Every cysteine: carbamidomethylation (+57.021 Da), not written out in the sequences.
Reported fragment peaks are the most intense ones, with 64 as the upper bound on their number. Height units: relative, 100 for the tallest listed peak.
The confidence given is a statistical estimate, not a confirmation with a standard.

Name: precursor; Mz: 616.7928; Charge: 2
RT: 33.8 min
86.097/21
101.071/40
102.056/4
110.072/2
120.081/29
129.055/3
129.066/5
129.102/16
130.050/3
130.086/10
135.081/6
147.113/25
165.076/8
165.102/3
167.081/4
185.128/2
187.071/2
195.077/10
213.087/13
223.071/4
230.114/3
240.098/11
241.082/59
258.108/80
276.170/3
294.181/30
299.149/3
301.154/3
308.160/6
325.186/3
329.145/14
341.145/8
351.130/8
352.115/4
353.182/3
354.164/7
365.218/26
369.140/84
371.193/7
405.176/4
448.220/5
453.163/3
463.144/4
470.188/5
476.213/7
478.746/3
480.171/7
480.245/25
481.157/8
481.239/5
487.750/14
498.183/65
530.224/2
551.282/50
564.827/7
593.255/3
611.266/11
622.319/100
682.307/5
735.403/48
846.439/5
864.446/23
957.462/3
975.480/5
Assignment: [-17.0265]-QEQELAADAFK
Est. probability: 99%
Alternatives: nothing close
PTMs: cyclisation to pyroglutamate on the N-terminus | Chemical formula: C54H81N13O20 | Calculated monoisotopic mass: 1231.5721 Da | Precursor mass error: -0.8 ppm | Share of listed intensity explained: 90% | Bond coverage: 9 of 10 | Organism: Homo sapiens | Neutral mass: 1231.571 Da
Annotated peaks:
86.097/21 = imm. L/I
101.071/40 = imm. Q
102.056/4 = imm. E
110.072/2 = none
120.081/29 = imm. F
129.055/3 = none
129.066/5 = none
129.102/16 = y1-H2O
130.050/3 = none
130.086/10 = y1-NH3
135.081/6 = none
147.113/25 = y1
165.076/8 = none
165.102/3 = none
167.081/4 = none
185.128/2 = int LA
187.071/2 = int AD
195.077/10 = none
213.087/13 = a2
223.071/4 = b2-H2O
230.114/3 = int EQ-CO
240.098/11 = int EQ-H2O
241.082/59 = b2
258.108/80 = int EQ
276.170/3 = y2-H2O
294.181/30 = y2
299.149/3 = none
301.154/3 = none
308.160/6 = none
325.186/3 = none
329.145/14 = int AADA
341.145/8 = a3
351.130/8 = b3-H2O
352.115/4 = b3-NH3
353.182/3 = int QEL-H2O
354.164/7 = none
365.218/26 = y3
369.140/84 = b3
371.193/7 = int QEL
405.176/4 = int ADAF
448.220/5 = none
453.163/3 = none
463.144/4 = none
470.188/5 = a4
476.213/7 = none
478.746/3 = none
480.171/7 = b4-H2O
480.245/25 = y4
481.157/8 = b4-NH3
481.239/5 = none
487.750/14 = y9-H2O++
498.183/65 = b4
530.224/2 = none
551.282/50 = y5
564.827/7 = none
593.255/3 = b5-H2O
611.266/11 = b5
622.319/100 = y6
682.307/5 = b6
735.403/48 = y7
846.439/5 = y8-H2O
864.446/23 = y8
957.462/3 = none
975.480/5 = y9-NH3

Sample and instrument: Sampled organism(s): Homo sapiens. The peptide ions were fragmented by HCD.